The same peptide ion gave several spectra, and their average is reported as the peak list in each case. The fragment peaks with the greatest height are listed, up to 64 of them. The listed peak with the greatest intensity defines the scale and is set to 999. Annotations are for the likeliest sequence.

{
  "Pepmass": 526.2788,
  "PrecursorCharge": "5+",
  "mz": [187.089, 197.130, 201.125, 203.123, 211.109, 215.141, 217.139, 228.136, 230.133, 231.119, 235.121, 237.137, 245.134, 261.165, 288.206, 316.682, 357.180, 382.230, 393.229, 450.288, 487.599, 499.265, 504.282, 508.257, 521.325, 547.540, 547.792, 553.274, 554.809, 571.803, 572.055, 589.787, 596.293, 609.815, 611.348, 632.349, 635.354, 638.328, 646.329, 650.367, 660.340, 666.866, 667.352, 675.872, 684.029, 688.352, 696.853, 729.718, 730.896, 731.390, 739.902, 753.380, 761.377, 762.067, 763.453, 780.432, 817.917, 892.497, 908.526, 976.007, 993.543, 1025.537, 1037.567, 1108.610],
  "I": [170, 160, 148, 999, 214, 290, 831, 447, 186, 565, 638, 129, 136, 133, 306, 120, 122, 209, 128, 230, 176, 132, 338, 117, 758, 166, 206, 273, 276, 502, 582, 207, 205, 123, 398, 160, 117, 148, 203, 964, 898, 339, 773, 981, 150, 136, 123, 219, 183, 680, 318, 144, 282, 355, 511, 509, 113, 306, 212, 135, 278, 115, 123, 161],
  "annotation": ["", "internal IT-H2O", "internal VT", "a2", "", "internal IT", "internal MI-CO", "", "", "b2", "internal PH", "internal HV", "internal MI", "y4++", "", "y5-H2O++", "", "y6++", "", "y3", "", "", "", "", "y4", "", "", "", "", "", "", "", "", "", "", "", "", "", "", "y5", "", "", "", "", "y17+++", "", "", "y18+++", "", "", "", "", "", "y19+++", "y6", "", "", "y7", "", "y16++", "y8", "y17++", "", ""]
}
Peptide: VMIPHVTHFDKTDITELEAFRK
Chance of being right: 0.99
Mods: none | Elemental formula: C119H187N31O34S | Theoretical neutral mass: 2626.3577 Da | Source protein: Dihydrolipoyllysine-residue acetyltransferase component of pyruvate dehydrogenase complex (aceF, P06959) | Species: Escherichia coli

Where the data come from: The sample is from Escherichia coli. Peptides were fragmented with HCD.